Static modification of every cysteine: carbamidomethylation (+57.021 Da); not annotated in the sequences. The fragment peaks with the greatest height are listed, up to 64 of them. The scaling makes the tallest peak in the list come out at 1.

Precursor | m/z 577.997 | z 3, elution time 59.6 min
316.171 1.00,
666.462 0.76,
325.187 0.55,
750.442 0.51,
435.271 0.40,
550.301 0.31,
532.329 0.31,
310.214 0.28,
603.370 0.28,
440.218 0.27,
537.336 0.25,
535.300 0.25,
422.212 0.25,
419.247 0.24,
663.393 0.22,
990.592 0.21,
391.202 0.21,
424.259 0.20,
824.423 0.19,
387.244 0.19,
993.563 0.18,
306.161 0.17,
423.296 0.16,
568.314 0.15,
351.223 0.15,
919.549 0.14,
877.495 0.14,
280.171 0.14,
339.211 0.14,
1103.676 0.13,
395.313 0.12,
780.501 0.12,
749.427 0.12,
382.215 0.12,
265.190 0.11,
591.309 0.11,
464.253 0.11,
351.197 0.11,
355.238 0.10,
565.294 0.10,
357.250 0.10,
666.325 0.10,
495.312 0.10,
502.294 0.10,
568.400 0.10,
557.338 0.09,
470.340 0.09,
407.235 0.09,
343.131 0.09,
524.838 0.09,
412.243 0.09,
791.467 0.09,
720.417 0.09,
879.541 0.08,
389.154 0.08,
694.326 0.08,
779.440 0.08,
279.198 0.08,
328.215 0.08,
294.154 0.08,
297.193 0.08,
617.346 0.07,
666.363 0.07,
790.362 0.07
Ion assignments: 306.161 y2 | 419.247 y3 | 532.329 y4 | 603.370 y5 | 750.442 y6 | 993.563 y8 | 316.171 b3 | 779.440 b14²⁺ | 325.187 internal PNI | 391.202 internal DKF | 424.259 internal VPNI | 440.218 internal PNID | 568.314 internal PNIDK
Call: MLAVPNIDKFAILMR
Match probability: 99%
Other candidates: nothing close
Formula: C79H134N20O19S2 | Monoisotopic mass: 1730.9576 Da | Explained intensity: 36% | Bonds covered: 8 of 14 | Precursor neutral mass: 1730.969 Da | Residues the ladder does not order: M1-A3, V4-I7, D8-K9

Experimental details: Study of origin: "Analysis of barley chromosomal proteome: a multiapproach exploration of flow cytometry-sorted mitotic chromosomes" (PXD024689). Species of origin: Hordeum vulgare. Recorded for this sample: strain: Morex. The sample was digested using trypsin. Tandem mass spectra were obtained on maXis.